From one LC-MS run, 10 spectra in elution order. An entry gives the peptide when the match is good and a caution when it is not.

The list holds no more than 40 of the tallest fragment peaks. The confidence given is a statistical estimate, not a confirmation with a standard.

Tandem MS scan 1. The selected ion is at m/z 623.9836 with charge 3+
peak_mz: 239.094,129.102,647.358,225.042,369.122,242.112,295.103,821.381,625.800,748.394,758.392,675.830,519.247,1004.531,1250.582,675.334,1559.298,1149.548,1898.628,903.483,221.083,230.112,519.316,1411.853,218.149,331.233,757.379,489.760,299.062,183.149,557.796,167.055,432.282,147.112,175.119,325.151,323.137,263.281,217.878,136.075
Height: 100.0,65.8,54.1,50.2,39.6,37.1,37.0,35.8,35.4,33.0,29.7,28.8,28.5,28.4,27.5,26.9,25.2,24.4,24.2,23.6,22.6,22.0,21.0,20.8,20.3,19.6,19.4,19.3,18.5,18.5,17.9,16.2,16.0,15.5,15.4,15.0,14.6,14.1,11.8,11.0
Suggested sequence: KVEYVTGDTQTKSDAAR picked at isotope +1
Match confidence: 99%
Mods: none | Residues the ladder does not order: K1-V2, E3-Y4, G7-Q10, T11-K12, S13-A16
Peak identities: 136.075 [imm. Y]; 175.119 [y1]; 519.247 [y5]; 625.800 [y12 2+]; 675.334 [y13 2+]; 675.830 [y13 2+ M+1]; 748.394 [y7]; 821.381 [y15 2+]; 1149.548 [y11]; 1250.582 [y12]

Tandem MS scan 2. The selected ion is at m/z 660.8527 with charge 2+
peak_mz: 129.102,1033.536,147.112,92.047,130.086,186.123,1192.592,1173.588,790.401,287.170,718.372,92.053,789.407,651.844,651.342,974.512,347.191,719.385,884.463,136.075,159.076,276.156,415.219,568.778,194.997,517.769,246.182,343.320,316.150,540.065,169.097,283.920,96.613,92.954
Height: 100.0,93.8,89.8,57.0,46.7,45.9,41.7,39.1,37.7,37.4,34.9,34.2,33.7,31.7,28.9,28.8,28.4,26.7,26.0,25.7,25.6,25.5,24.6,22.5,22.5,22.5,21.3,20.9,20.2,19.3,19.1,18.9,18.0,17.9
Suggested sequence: KGTPFAAQTAAEK picked at isotope +1
Match confidence: 95%
Mods: none | Residues the ladder does not order: K1-G2, P4-F5, A7-A10
Peak identities: 129.102 [y1-H2O]; 130.086 [y1-NH3]; 147.112 [y1]; 159.076 [int GT]; 169.097 [b2-NH3]; 186.123 [b2]; 276.156 [y2]; 287.170 [b3]; 347.191 [y3]; 651.342 [parent-H2O 2+]; 651.844 [parent-H2O 2+ M+1]; 718.372 [y7]; 789.407 [y8]; 884.463 [b9-H2O]; 1033.536 [y10]; 1173.588 [b12]

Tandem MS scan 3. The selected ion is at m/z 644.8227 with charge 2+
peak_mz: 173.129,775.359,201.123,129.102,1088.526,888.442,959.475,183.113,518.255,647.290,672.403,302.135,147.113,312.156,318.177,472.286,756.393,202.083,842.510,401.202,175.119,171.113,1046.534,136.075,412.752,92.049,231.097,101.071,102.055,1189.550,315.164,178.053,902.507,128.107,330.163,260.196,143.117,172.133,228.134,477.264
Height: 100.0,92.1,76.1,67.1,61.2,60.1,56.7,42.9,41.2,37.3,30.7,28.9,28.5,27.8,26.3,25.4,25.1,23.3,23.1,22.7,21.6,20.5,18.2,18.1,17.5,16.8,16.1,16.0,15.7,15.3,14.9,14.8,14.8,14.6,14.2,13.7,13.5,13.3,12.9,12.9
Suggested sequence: VTEAIQEAEE[Methyl]R
Match confidence: 80%
Alternatives: VTEAIQEAE[Methyl]ER [5%]
The fragments leave the site open.
Peak identities for the first candidate: 101.071 [imm. Q]; 102.055 [imm. E]; 173.129 [a2]; 175.119 [y1]; 183.113 [b2-H2O]; 201.123 [b2]; 231.097 [int TE]; 302.135 [int TEA]; 312.156 [b3-H2O]; 318.177 [y2]; 330.163 [b3]; 401.202 [b4]; 518.255 [y4]; 647.290 [y5]; 775.359 [y6]; 888.442 [y7]; 959.475 [y8]; 1088.526 [y9]; 1189.550 [y10]

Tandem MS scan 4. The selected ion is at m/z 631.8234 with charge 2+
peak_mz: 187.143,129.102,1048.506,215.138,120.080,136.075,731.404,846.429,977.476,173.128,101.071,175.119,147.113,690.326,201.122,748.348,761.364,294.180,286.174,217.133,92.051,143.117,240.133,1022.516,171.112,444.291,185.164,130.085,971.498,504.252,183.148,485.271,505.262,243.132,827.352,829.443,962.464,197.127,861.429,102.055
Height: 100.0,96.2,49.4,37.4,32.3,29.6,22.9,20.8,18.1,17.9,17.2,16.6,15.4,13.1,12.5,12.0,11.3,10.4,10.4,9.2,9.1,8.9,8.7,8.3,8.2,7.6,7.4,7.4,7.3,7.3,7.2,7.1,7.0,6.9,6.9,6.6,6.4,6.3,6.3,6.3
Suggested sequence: unassigned

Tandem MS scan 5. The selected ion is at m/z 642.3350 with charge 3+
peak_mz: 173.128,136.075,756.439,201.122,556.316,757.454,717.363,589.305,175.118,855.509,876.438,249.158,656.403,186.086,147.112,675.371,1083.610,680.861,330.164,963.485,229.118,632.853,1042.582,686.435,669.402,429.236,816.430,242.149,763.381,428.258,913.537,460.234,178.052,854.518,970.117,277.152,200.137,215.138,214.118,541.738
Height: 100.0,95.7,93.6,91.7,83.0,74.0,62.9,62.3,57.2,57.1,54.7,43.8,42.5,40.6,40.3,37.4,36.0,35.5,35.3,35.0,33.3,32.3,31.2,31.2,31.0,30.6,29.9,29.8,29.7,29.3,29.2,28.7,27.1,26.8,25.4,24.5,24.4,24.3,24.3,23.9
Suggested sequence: KAAN[Deamidated]LYTQAFVQNTQAR
Match confidence: 40%
Alternatives: KAANLYTQ[Deamidated]AFVQNTQAR [20%]
The fragments leave the site open.
Peak identities for the first candidate: 136.075 [imm. Y]; 175.118 [y1]; 200.137 [b2]; 589.305 [y5]; 717.363 [y6]; 816.430 [y7]; 963.485 [y8]

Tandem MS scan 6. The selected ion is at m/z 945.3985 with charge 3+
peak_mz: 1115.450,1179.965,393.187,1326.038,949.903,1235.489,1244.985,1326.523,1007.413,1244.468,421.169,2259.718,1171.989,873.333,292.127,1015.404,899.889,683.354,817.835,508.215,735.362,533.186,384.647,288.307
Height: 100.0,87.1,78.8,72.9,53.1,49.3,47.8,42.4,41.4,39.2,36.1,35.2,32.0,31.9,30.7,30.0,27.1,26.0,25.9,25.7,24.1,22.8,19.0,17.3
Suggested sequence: ALYQESEDTYYRANDAASYDDW[Dioxidation]R
Match confidence: 40%
Peak identities: 292.127 [int YQ]; 384.647 [y5-H2O 2+]; 393.187 [y2]; 421.169 [int YQE]; 508.215 [y3]; 817.835 [y13 2+]; 873.333 [y6]; 949.903 [y15 2+]; 1007.413 [y16 2+]; 1015.404 [y8]; 1115.450 [y18 2+]; 1179.965 [y19 2+]; 1235.489 [y20-NH3 2+]; 1244.468 [y10]

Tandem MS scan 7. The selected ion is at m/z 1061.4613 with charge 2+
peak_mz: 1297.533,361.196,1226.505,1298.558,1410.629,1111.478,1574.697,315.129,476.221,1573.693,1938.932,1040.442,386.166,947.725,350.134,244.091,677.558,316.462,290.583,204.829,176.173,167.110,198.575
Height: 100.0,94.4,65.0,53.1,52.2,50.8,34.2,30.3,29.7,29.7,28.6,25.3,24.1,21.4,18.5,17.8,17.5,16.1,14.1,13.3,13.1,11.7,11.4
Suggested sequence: AQDAYYLAN[Deamidated]AQASYDDWR
Match confidence: 99%
Mods: deamidation on N9 | Precursor error: +0.2 ppm | Residues the ladder does not order: A1-D3, Q11-D15, W17-R18
Peak identities: 244.091 [int QD]; 315.129 [b3]; 350.134 [int DAY]; 361.196 [y2]; 386.166 [b4]; 476.221 [y3]; 1040.442 [y8]; 1111.478 [y9]; 1226.505 [y10]; 1297.533 [y11]; 1410.629 [y12]; 1573.693 [y13]; 1574.697 [y13 M+1]

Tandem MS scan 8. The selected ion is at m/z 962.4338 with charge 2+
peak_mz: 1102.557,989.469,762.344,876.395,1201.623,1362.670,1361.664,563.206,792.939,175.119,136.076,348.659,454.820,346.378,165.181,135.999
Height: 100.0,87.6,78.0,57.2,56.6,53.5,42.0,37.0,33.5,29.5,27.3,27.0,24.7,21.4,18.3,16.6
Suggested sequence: FDDNAC[Carbamidomethyl]VLLNPSE[Methyl]EMR
Match confidence: 20%
Alternatives: FDDNAC[Carbamidomethyl]VLLNPSEE[Methyl]MR [20%]
The fragments leave the site open.
Peak identities for the first candidate: 175.119 [y1]; 563.206 [b5]; 762.344 [y6]; 876.395 [y7]; 989.469 [y8]; 1102.557 [y9]; 1201.623 [y10]; 1361.664 [y11]; 1362.670 [y11 M+1]

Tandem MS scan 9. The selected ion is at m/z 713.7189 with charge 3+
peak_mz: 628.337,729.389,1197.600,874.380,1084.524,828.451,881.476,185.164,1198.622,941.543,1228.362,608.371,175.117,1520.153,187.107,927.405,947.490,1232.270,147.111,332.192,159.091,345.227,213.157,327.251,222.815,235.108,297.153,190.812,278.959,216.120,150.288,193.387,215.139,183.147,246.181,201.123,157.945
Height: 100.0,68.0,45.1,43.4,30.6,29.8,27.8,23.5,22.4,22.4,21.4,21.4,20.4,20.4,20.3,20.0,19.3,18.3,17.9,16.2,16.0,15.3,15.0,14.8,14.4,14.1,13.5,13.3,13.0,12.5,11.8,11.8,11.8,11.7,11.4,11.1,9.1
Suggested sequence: TAYWNHTPLLLVTPQAANK picked at isotope +1
Match confidence: 90%
Mods: none | Residues the ladder does not order: T1-T7, P8-L9, P14-A16, A17-N18
Peak identities: 147.111 [y1]; 159.091 [imm. W]; 185.164 [int LV-CO]; 201.123 [int VT]; 213.157 [int LV]; 235.108 [int AY]; 297.153 [int PQA]; 332.192 [y3]; 628.337 [y6]; 729.389 [y7]; 828.451 [y8]; 874.380 [b7]; 941.543 [y9]; 1084.524 [b9]; 1197.600 [b10]

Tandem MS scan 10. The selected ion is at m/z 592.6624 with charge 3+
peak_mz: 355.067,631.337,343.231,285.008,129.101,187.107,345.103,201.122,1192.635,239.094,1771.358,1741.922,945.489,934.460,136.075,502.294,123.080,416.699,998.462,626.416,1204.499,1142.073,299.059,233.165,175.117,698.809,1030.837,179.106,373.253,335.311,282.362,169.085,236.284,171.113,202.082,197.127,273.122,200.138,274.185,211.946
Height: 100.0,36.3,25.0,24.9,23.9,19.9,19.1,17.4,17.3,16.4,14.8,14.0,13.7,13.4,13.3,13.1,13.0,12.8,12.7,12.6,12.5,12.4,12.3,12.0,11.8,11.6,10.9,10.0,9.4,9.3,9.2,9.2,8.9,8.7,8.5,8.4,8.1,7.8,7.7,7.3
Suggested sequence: IGDGKIFVSNIEEVVR picked at isotope +1
Match confidence: 90%
Mods: none | Residues the ladder does not order: I1-G2, D3-V8, S9-I11
Peak identities: 171.113 [b2]; 175.117 [y1]; 274.185 [y2]; 373.253 [y3]; 502.294 [y4]; 631.337 [y5]; 945.489 [y8]

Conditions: Metaproteomics of free-living bacterioplankton (0.2–3 µm) during a North Sea spring phytoplankton bloom, sampled at 7 am and 9 pm on three consecutive days to resolve semi-diurnal changes, plus single morning samples six days before and four days after to capture longer-term changes. Each filter was analysed in replicate by gel fractionation LC-MS/MS. Sample conditions: organism: bacterioplankton community (unclassified bacteria); material: seawater, 0.2-3 µm filter fraction (free-living bacteria); setting: coastal North Sea, 1 m depth, spring phytoplankton bloom; time: sampling day 7; time of day: 9 pm (late); fraction: gel slice 19. Digestion of the proteins employed trypsin. Fragment spectra were generated by HCD and measured on Q Exactive.